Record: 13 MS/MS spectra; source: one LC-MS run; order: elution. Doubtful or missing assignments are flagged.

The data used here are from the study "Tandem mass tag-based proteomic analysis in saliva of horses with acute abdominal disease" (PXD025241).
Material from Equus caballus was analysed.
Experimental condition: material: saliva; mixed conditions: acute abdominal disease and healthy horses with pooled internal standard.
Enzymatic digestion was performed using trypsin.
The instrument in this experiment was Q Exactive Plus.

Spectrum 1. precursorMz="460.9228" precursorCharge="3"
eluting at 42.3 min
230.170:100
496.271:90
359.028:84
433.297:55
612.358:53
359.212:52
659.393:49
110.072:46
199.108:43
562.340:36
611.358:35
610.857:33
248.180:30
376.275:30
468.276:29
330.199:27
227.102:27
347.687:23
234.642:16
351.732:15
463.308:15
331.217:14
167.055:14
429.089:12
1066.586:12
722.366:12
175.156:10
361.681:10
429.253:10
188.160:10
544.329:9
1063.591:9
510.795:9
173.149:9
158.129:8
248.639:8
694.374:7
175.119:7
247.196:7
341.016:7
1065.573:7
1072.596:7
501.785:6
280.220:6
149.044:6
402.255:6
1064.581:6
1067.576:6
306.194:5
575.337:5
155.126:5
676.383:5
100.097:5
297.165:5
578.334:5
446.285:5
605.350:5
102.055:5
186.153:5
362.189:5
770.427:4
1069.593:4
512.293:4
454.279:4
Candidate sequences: {"[+229.1629]-EHPEPEGK[+229.1629]": 0.99}
PTMs: a TMT 6/10/11-plex tag on the N-terminus and a TMT 6/10/11-plex tag on K8
Elemental formula: C55[13C]8H99N13[15N]2O19
Calculated mass: 1379.7451 Da
Intensity explained: 48%
Species: Equus caballus
Explained peaks: 102.055: imm. E | 110.072: imm. H | 230.170: cleaved tag | 248.639: b(2)^2+ | 297.165: b(3)^2+ | 330.199: y(4)^2+ | 331.217: a(1) | 359.212: b(1) | 376.275: y(1) | 433.297: y(2) | 468.276: a(2) | 496.271: b(2) | 544.329: y(3)-18 | 562.340: y(3) | 659.393: y(4) | 694.374: a(4) | 722.366: b(4) | 770.427: y(5)-18

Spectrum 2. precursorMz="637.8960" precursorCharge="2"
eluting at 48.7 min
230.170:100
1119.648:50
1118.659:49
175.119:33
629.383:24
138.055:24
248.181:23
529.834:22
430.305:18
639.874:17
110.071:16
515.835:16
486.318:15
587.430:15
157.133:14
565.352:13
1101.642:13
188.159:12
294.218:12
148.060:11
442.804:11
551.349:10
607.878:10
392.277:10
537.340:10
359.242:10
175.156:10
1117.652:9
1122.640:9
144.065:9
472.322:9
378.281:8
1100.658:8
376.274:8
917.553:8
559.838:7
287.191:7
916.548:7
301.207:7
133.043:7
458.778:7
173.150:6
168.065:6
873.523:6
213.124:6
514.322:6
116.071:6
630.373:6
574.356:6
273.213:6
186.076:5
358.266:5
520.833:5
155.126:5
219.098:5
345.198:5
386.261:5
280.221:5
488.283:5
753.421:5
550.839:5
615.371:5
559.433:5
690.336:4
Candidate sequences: unknown

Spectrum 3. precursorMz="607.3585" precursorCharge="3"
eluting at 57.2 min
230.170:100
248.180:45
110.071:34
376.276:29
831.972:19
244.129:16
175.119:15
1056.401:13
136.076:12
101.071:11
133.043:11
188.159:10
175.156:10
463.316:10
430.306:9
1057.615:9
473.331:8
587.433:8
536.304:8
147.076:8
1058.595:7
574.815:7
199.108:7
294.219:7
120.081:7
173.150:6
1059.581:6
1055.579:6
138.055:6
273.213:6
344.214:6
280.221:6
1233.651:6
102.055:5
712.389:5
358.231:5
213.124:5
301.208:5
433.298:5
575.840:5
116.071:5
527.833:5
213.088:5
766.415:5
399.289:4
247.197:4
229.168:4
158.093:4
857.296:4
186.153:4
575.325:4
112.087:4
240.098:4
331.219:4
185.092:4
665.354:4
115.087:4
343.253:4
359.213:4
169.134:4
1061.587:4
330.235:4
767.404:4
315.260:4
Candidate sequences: {"[+229.1629]-K[+229.1629]PLQETEC[+57.0215]K[+229.1629]": 0.85, "something unlisted": 0.15}
PTMs: a TMT 6/10/11-plex tag on the N-terminus, a TMT 6/10/11-plex tag on K1, carbamidomethylation on C8 and a TMT 6/10/11-plex tag on K9
Elemental formula: C71[13C]12H141N16[15N]3O23S
Calculated mass: 1819.0482 Da
Intensity explained: 34%
Species: Equus caballus
Explained peaks: 101.071: imm. Q | 102.055: imm. E | 133.043: imm. C(cam) | 230.170: cleaved tag | 294.219: b(1)^2+ | 376.276: y(1) | 399.289: b(3)^2+ | 463.316: b(4)^2+ | 527.833: b(5)^2+ | 536.304: y(2) | 587.433: b(1) | 665.354: y(3) | 1233.651: y(8)

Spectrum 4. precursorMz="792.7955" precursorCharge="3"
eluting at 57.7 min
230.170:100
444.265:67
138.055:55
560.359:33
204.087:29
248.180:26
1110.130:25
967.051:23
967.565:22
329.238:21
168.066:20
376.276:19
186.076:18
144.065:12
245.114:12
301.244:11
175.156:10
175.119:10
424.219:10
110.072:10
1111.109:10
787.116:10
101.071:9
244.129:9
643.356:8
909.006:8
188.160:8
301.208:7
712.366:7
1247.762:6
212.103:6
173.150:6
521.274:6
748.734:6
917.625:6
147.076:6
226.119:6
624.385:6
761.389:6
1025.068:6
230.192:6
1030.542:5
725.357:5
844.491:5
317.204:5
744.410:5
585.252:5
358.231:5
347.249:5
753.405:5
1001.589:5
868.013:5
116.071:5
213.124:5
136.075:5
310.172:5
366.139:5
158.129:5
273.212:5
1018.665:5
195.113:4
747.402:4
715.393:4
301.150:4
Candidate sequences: {"[+229.1629]-VN[+0.9840]GAATTQGVQTTK[+229.1629]PSK[+229.1629]": 0.99}
PTMs: a TMT 6/10/11-plex tag on the N-terminus, deamidation on N2, a TMT 6/10/11-plex tag on K14 and a TMT 6/10/11-plex tag on K17
Elemental formula: C94[13C]12H181N24[15N]3O33
Calculated mass: 2375.3629 Da
Intensity explained: 46%
Species: Equus caballus
Explained peaks: 101.071: imm. Q | 226.119: internal AAT-18 | 230.170: cleaved tag | 244.129: internal AAT | 301.150: internal GAAT | 301.244: a(1) | 329.238: b(1) | 376.276: y(1) | 444.265: b(2) | 560.359: y(3) | 624.385: y(7)^2+ | 643.356: b(5) | 744.410: b(6) | 787.116: prec-17^3+ | 909.006: b(14)^2+ | 917.625: y(4) | 967.051: y(15)^2+ | 1018.665: y(5) | 1030.542: b(9) | 1247.762: y(7)

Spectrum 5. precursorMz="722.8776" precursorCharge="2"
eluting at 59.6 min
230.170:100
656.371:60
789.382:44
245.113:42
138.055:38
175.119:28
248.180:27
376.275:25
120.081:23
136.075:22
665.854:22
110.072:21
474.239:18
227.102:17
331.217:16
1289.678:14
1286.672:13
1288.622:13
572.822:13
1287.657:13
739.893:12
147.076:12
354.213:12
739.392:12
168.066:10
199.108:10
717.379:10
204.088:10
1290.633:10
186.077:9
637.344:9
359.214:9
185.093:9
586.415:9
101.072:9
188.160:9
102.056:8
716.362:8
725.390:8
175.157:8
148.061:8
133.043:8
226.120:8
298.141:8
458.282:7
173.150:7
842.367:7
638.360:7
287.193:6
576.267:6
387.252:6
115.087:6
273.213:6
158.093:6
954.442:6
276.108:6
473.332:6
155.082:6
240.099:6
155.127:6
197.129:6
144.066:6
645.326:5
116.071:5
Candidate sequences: {"[+229.1629]-EN[+0.9840]ISDPTSPVR": 0.55, "something unlisted": 0.45}
Explained peaks: 102.056: imm. E | 158.093: y(1)-17 | 175.119: y(1) | 230.170: cleaved tag | 331.217: a(1) | 354.213: y(3)-17 | 359.214: b(1) | 474.239: b(2) | 638.360: y(6)-18 | 656.371: y(6) | 789.382: b(5)

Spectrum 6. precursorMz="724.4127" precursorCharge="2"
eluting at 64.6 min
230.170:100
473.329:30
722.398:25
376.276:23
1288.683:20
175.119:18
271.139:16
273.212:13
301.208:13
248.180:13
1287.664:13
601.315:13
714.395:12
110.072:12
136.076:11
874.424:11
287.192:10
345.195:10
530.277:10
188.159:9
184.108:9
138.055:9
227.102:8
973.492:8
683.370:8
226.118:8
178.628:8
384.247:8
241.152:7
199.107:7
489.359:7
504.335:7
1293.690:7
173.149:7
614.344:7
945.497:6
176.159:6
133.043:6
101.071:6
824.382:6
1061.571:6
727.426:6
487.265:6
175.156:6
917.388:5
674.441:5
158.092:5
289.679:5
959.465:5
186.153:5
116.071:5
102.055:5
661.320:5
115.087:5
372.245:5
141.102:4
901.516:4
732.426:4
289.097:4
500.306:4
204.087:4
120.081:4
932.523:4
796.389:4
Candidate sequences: {"[+229.1629]-DGQAIC[+57.0215]VPK[+229.1629] selected as M+2": 0.90}
PTMs: a TMT 6/10/11-plex tag on the N-terminus, carbamidomethylation on C6 and a TMT 6/10/11-plex tag on K9
Elemental formula: C57[13C]8H110N14[15N]2O18S
Calculated mass: 1444.8114 Da
Intensity explained: 37%
Species: Equus caballus
Explained peaks: 101.071: imm. Q | 133.043: imm. C(cam) | 230.170: cleaved tag | 345.195: b(1) | 376.276: y(1) | 473.329: y(2) | 530.277: b(3) | 601.315: b(4) | 714.395: b(5) | 732.426: y(4) | 874.424: b(6) | 945.497: a(7) | 973.492: b(7)

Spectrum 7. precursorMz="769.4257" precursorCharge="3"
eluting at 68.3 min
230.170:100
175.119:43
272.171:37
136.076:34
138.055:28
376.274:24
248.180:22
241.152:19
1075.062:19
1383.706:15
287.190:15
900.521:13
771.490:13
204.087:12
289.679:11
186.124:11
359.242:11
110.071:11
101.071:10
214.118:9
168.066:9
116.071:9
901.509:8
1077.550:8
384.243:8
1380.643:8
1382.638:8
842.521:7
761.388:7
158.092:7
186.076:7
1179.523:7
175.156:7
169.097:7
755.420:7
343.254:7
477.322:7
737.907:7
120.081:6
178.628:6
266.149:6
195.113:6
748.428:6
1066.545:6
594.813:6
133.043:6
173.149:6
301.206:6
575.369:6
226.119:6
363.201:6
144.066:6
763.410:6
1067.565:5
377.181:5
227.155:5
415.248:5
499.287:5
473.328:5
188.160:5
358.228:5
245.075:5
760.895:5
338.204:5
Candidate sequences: {"SSK[+229.1629]QSNGK[+229.1629]YAASSYLTR": 0.50, "something unlisted": 0.50}
Explained peaks: 101.071: imm. Q | 136.076: imm. Y | 158.092: y(1)-17 | 175.119: y(1) | 186.124: y(3)-18^2+ | 230.170: cleaved tag | 755.420: b(10)^2+ | 763.410: prec-18^3+

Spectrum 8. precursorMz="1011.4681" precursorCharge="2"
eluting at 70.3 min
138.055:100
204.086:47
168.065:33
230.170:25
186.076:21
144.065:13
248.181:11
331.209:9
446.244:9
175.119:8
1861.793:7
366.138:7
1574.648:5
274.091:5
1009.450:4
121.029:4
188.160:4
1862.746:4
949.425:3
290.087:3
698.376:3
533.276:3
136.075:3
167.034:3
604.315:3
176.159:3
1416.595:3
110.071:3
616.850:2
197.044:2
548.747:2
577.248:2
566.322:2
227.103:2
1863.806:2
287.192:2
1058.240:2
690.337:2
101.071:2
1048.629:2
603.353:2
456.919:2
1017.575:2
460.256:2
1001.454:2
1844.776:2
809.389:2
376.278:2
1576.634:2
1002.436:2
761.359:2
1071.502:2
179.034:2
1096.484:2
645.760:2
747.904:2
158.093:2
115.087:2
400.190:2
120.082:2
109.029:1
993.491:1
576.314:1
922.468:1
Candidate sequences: {"[+229.1629]-TDSAGC[+57.0215]QFYAIC[+57.0215]NQR selected as M+2": 0.90}
PTMs: a TMT 6/10/11-plex tag on the N-terminus, carbamidomethylation on C6 and carbamidomethylation on C12
Elemental formula: C81[13C]4H131N24[15N]O28S2
Calculated mass: 2018.9141 Da
Intensity explained: 19%
Species: Equus caballus
Explained peaks: 101.071: imm. Q | 120.082: imm. F | 136.075: imm. Y | 158.093: y(1)-17 | 175.119: y(1) | 230.170: cleaved tag | 400.190: y(3)-17 | 446.244: b(2) | 533.276: b(3) | 576.314: a(4) | 577.248: y(4) | 604.315: b(4) | 690.337: y(5) | 761.359: y(6) | 949.425: b(7) | 1001.454: prec-18^2+ | 1071.502: y(8) | 1096.484: b(8) | 1416.595: y(11)

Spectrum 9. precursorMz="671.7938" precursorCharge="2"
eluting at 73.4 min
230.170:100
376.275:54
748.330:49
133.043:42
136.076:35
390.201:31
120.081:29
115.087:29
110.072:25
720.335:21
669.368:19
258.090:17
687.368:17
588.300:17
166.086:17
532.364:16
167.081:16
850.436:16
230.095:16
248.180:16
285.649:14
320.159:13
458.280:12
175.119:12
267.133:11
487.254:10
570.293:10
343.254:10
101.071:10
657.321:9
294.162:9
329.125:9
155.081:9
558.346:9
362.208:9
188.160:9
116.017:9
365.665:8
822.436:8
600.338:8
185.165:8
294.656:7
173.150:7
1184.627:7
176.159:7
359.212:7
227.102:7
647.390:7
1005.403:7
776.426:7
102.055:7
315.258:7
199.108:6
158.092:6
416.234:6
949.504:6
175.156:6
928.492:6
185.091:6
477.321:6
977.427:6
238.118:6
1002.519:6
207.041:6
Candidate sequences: {"[+229.1629]-C[+57.0215]PTC[+57.0215]PC[+57.0215]ATF": 0.99}
PTMs: a TMT 6/10/11-plex tag on the N-terminus, carbamidomethylation on C1, carbamidomethylation on C4 and carbamidomethylation on C6
Elemental formula: C53[13C]4H88N13[15N]O17S3
Calculated mass: 1341.5719 Da
Intensity explained: 39%
Species: Equus caballus
Explained peaks: 120.081: imm. F | 133.043: imm. C(cam) | 166.086: y(1) | 230.170: cleaved tag | 267.133: y(2) | 320.159: y(3)-18 | 329.125: internal PC[+57.0215]A | 362.208: a(1) | 390.201: b(1) | 487.254: b(2) | 570.293: b(3)-18 | 588.300: b(3) | 720.335: a(4) | 748.330: b(4)

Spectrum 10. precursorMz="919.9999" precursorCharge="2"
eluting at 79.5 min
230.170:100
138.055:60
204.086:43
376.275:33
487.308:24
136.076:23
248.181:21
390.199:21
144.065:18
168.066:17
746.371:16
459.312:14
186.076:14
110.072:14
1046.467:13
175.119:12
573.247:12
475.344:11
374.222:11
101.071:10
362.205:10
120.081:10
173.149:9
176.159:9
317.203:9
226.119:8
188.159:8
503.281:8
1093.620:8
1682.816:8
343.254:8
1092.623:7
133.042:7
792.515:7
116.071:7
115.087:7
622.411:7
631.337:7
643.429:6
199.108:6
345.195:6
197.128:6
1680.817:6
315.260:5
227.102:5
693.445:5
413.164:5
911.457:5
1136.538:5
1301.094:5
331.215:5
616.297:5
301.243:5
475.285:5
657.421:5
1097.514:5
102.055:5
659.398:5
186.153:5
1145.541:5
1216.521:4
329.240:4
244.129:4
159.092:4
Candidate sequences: {"[+229.1629]-C[+57.0215]LENGAGDVAFVK[+229.1629] selected as M+1": 0.99}
PTMs: a TMT 6/10/11-plex tag on the N-terminus, carbamidomethylation on C1 and a TMT 6/10/11-plex tag on K13
Elemental formula: C75[13C]8H134N18[15N]2O24S
Calculated mass: 1836.9810 Da
Intensity explained: 36%
Species: Equus caballus
Explained peaks: 102.055: imm. E | 120.081: imm. F | 133.042: imm. C(cam) | 230.170: cleaved tag | 362.205: a(1) | 376.275: y(1) | 390.199: b(1) | 475.285: a(2) | 475.344: y(2) | 503.281: b(2) | 622.411: y(3) | 693.445: y(4) | 746.371: b(4) | 792.515: y(5) | 1046.467: b(8) | 1092.623: y(9) | 1093.620: y(9) isotope | 1145.541: b(9)

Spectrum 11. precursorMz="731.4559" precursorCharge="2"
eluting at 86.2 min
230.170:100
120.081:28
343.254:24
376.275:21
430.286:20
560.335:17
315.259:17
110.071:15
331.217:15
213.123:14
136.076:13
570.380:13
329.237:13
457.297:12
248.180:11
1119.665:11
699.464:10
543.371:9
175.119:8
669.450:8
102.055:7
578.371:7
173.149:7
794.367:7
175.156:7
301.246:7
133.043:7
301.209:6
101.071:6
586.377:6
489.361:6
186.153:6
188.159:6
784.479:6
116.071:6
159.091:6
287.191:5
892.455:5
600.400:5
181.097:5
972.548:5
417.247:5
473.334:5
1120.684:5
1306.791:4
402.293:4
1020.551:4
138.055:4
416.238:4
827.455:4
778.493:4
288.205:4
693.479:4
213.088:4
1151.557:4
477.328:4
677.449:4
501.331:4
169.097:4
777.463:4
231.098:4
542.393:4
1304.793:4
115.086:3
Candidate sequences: {"[+229.1629]-LPPFTVTTK[+229.1629]": 0.99}
PTMs: a TMT 6/10/11-plex tag on the N-terminus and a TMT 6/10/11-plex tag on K9
Elemental formula: C64[13C]8H118N12[15N]2O17
Calculated mass: 1460.9008 Da
Intensity explained: 40%
Species: Equus caballus
Explained peaks: 120.081: imm. F | 230.170: cleaved tag | 315.259: a(1) | 343.254: b(1) | 376.275: y(1) | 477.328: y(2) | 560.335: y(8)^2+ | 578.371: y(3) | 677.449: y(4) | 778.493: y(5) | 1119.665: y(8)

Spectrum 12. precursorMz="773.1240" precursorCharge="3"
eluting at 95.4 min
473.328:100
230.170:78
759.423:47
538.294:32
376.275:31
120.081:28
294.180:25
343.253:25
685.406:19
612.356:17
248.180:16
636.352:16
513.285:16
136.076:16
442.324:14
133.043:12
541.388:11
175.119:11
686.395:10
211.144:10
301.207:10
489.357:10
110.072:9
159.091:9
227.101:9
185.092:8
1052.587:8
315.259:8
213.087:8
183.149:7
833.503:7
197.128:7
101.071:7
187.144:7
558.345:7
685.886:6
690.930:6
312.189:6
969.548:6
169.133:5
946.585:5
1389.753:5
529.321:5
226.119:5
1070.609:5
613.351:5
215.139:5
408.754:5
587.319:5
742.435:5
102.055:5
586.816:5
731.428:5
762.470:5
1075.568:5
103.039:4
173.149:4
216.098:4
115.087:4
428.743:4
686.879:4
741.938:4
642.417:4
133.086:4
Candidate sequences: {"[+229.1629]-K[+229.1629]NDSGDPVVIAC[+57.0215]LIK[+229.1629] selected as M+1": 0.99}
PTMs: a TMT 6/10/11-plex tag on the N-terminus, a TMT 6/10/11-plex tag on K1, carbamidomethylation on C12 and a TMT 6/10/11-plex tag on K15
Elemental formula: C94[13C]12H181N22[15N]3O29S
Calculated mass: 2315.3491 Da
Intensity explained: 29%
Explained peaks: 133.043: imm. C(cam) | 230.170: cleaved tag | 376.275: y(1) | 408.754: b(3)^2+ | 489.357: y(2) | 538.294: b(6)^2+ | 586.816: b(7)^2+ | 587.319: b(7)^2+ isotope | 636.352: b(8)^2+ | 685.886: b(9)^2+ | 741.938: y(12)-18^2+ | 742.435: b(10)^2+ | 762.470: y(4) | 833.503: y(5) | 946.585: y(6) | 1075.568: b(6)

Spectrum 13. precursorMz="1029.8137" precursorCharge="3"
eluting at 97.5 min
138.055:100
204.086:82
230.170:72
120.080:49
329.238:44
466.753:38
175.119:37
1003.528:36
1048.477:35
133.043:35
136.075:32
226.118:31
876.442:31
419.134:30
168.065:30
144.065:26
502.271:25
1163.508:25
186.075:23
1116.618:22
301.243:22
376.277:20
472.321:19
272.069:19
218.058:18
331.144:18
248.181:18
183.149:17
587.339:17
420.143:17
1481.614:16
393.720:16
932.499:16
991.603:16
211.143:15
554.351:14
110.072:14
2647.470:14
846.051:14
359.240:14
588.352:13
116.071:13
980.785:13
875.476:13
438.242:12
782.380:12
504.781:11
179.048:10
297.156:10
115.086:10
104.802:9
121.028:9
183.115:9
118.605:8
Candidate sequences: {"[+229.1629]-VPQSYAGALC[+57.0215]GLC[+57.0215]GNFN[+0.9840]GDSSDDLALR": 0.90}
PTMs: a TMT 6/10/11-plex tag on the N-terminus, carbamidomethylation on C10, carbamidomethylation on C13 and deamidation on N17
Elemental formula: C127[13C]4H204N35[15N]O46S2
Calculated mass: 3086.4276 Da
Intensity explained: 44%
Species: Equus caballus
Explained peaks: 120.080: imm. F | 133.043: imm. C(cam) | 136.075: imm. Y | 175.119: y(1) | 230.170: cleaved tag | 301.243: a(1) | 329.238: b(1) | 331.144: internal LC[+57.0215]G | 359.240: y(3) | 472.321: y(4) | 554.351: b(3) | 587.339: y(5) | 875.476: b(6) | 876.442: y(8) | 932.499: b(7) | 1003.528: b(8) | 1048.477: y(10) | 1116.618: b(9) | 1163.508: y(11) | 1481.614: y(14)